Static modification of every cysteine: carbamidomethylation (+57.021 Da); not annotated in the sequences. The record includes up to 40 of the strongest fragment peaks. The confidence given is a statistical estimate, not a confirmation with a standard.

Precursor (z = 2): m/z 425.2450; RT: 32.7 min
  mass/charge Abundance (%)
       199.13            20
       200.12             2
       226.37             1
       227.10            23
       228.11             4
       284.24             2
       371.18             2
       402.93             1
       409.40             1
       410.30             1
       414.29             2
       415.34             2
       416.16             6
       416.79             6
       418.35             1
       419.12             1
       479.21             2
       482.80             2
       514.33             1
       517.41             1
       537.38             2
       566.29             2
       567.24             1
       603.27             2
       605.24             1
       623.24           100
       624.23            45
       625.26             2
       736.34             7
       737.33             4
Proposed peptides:
- ILGSGAFGK, secure, 99%
Calculated monoisotopic mass: 848.4756 Da
Error: -0.2 ppm
Explained intensity: 85%
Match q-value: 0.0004
From protein: Platelet-derived growth factor receptor alpha (Pdgfra, P26618)
Protein positions: 598-606
Protein's organism: Mus musculus
Measured neutral mass: 848.475 Da
Order not fixed by the main ion series: G5-K9
Peaks accounted for: y7 = 623.24 | y7 isotope = 624.23 | b2 = 227.10 | a2 = 199.13 | y8 = 736.34 | p-H2O++ = 416.16 | y8 isotope = 737.33 | y5 = 479.21 | y6 = 566.29 | b4 = 371.18

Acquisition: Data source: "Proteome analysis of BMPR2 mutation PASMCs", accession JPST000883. The sample is from Mus musculus. Sample conditions: material: pulmonary artery smooth muscle cells; genotype: BMPR2 mutant, PERK conditional knockout; treatment: hypoxia. Peptides were generated by digestion with trypsin. Instrument | Orbitrap Fusion ETD. The fragment scans are low resolution (about ±0.5 m/z).